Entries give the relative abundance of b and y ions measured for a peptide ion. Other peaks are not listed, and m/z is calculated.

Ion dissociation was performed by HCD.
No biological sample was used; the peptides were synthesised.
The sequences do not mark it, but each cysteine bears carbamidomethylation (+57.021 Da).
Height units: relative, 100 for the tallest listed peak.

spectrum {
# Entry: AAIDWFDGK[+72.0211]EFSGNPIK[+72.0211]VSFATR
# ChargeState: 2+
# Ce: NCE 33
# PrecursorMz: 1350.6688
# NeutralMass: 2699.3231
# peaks
143.081/11% b2
175.119/17% y1
256.166/6% b3
276.167/11% y2
347.204/19% y3
371.193/20% b4
494.272/18% y4
557.272/14% b5
581.304/100% y5
680.373/55% y6
704.340/6% b6
819.367/5% b7
876.389/3% b8
880.489/44% y7
993.573/6% y8
1076.505/5% b9
1090.625/92% y9
1204.668/14% y10
1205.547/3% b10
1261.690/43% y11
1348.722/54% y12
1352.616/2% b11
1495.790/48% y13
1624.833/41% y14
1824.949/6% y15
1881.970/17% y16
1996.997/12% y17
}

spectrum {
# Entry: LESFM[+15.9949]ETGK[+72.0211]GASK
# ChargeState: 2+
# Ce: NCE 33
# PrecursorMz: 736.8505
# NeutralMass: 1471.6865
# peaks
147.113/42% y1
234.145/43% y2
243.134/95% b2
305.182/16% y3
330.166/33% b3
362.203/57% y4
498.737/13% y9(2+)
562.320/17% y5
572.271/12% y10(2+)
615.787/5% y11(2+)
619.341/74% y6
720.389/85% y7
849.431/100% y8
996.467/77% y9
1143.535/24% y10
1230.567/71% y11
1359.610/10% y12
}

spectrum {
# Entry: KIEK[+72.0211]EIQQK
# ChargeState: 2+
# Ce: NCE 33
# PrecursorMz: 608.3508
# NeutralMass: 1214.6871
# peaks
147.113/35% y1
242.186/15% b2
275.171/25% y2
350.697/2% b5(2+)
371.229/12% b3
403.230/18% y3
407.239/4% b6(2+)
516.314/24% y4
544.303/3% y8(2+)
571.345/11% b4
645.357/26% y5
700.388/30% b5
813.472/42% b6
845.473/39% y6
941.530/32% b7
974.515/100% y7
1069.589/11% b8
1087.599/58% y8
}

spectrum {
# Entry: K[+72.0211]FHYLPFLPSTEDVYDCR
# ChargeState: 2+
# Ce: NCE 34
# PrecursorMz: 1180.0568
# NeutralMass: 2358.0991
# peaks
175.119/44% y1
348.192/12% b2
485.251/100% b3
648.314/38% b4
761.398/36% b5
1005.519/12% b7
}

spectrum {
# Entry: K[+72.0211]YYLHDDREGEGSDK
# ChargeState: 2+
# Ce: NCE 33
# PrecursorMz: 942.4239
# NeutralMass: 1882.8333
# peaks
262.140/17% y2
364.187/91% b2
406.193/19% y4
527.250/100% b3
622.761/27% y11(2+)
679.303/18% y12(2+)
760.834/46% y13(2+)
842.366/29% y14(2+)
869.371/75% b14(2+)
877.401/33% y8
892.420/24% b6
992.428/63% y9
1007.447/18% b7
1107.455/52% y10
1244.514/98% y11
1357.598/52% y12
1520.661/46% y13
}

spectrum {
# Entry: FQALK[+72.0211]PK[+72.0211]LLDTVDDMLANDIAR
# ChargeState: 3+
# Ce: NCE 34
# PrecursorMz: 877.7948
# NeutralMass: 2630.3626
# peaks
175.119/45% y1
246.156/10% y2
276.134/49% b2
347.171/41% b3
359.240/29% y3
460.255/17% b4
474.267/15% y4
479.274/12% b7(2+)
588.310/36% y5
659.347/100% y6
660.372/58% b5
772.431/44% y7
903.472/42% y8
957.540/14% b7
1018.499/37% y9
1133.526/87% y10
1232.594/18% y11
1333.642/17% y12
1448.669/14% y13
1561.753/21% y14
}

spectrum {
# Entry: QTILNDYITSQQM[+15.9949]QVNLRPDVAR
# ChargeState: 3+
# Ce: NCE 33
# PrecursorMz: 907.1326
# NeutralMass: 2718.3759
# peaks
175.119/53% y1
230.114/59% b2
246.156/8% y2
343.198/31% b3
345.224/100% y3
470.770/11% y8(2+)
557.304/36% y5
584.333/6% y10(2+)
685.352/5% b6
721.880/6% y12(2+)
785.910/8% y13(2+)
829.426/20% y14(2+)
879.949/75% y15(2+)
936.491/42% y16(2+)
1018.023/49% y17(2+)
1075.537/25% y18(2+)
1132.558/43% y19(2+)
1189.100/31% y20(2+)
1245.642/22% y21(2+)
}

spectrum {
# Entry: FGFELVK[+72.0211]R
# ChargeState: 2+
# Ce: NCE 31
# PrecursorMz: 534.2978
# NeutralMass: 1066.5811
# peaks
175.119/58% y1
205.097/50% b2
294.197/3% y4(2+)
352.166/14% b3
375.235/37% y2
432.253/9% y6(2+)
460.764/2% y7(2+)
474.303/60% y3
481.208/6% b4
587.388/100% y4
594.292/1% b5
716.430/91% y5
863.499/32% y6
920.520/74% y7
}

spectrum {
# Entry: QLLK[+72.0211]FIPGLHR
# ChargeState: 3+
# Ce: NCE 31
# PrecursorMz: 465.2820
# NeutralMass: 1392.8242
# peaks
156.593/1% y2(2+)
175.119/13% y1
213.135/1% y3(2+)
241.645/1% y4(2+)
242.150/5% b2
278.179/3% b4(2+)
290.172/46% y5(2+)
312.178/4% y2
346.714/1% y6(2+)
351.713/1% b5(2+)
355.234/9% b3
420.248/1% y7(2+)
425.262/4% y3
482.283/20% y4
485.292/1% b8(2+)
520.306/3% y8(2+)
555.350/12% b4
576.848/1% y9(2+)
579.336/100% y5
610.364/1% b10(2+)
633.390/1% y10(2+)
692.420/3% y6
702.419/10% b5
815.503/1% b6
839.489/4% y7
1039.605/1% y8
}

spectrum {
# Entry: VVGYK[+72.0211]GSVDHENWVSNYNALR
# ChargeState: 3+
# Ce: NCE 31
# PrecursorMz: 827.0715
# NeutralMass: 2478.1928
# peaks
175.119/100% y1
199.144/57% b2
256.166/56% b3
288.203/6% y2
310.176/4% b5(2+)
359.240/2% y3
382.203/4% b7(2+)
489.251/2% b9(2+)
636.346/9% y5
679.323/11% b12(2+)
683.331/1% y11(2+)
750.389/11% y6
772.362/4% b13(2+)
837.421/32% y7
858.908/8% y14(2+)
902.424/2% y15(2+)
922.434/7% b16(2+)
930.935/24% y16(2+)
936.490/21% y8
1030.993/13% y17(2+)
1114.553/4% b10
1122.569/15% y9
1141.035/33% y19(2+)
1236.612/2% y10
1365.655/3% y11
1502.714/4% y12
1617.740/6% y13
}

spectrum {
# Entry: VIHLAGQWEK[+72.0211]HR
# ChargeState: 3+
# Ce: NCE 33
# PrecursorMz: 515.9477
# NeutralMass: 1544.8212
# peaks
156.593/9% y2(2+)
175.119/64% y1
213.160/9% b2
256.651/18% y3(2+)
312.178/42% y2
321.172/5% y4(2+)
350.219/65% b3
414.212/16% y5(2+)
463.303/15% b4
506.752/27% y7(2+)
512.294/90% y3
534.340/14% b5
542.270/49% y8(2+)
591.361/11% b6
598.812/47% y9(2+)
641.337/100% y4
667.342/56% y10(2+)
719.420/24% b7
827.416/73% y5
905.499/5% b8
955.474/5% y6
1012.496/36% y7
1034.542/6% b9
1083.533/75% y8
1196.617/18% y9
}

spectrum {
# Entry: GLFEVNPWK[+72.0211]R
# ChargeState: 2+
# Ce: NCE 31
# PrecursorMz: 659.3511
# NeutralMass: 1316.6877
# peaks
171.113/100% b2
175.119/21% y1
318.181/97% b3
375.235/4% y2
447.224/5% b4
546.292/2% b5
561.314/6% y3
630.840/3% y9(2+)
658.367/25% y4
757.388/1% b7
772.410/13% y5
871.478/9% y6
1000.521/5% y7
}

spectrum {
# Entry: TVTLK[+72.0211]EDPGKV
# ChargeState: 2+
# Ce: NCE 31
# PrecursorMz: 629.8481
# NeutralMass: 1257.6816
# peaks
118.086/4% y1
201.123/61% b2
246.181/9% y2
258.145/3% y5(2+)
302.171/19% b3
303.203/6% y3
400.255/100% y4
415.255/18% b4
422.724/3% y7(2+)
479.266/4% y8(2+)
515.282/15% y5
529.790/2% y9(2+)
579.324/2% y10(2+)
615.371/1% b5
644.325/15% y6
844.441/35% y7
859.441/3% b7
957.525/17% y8
1058.573/62% y9
}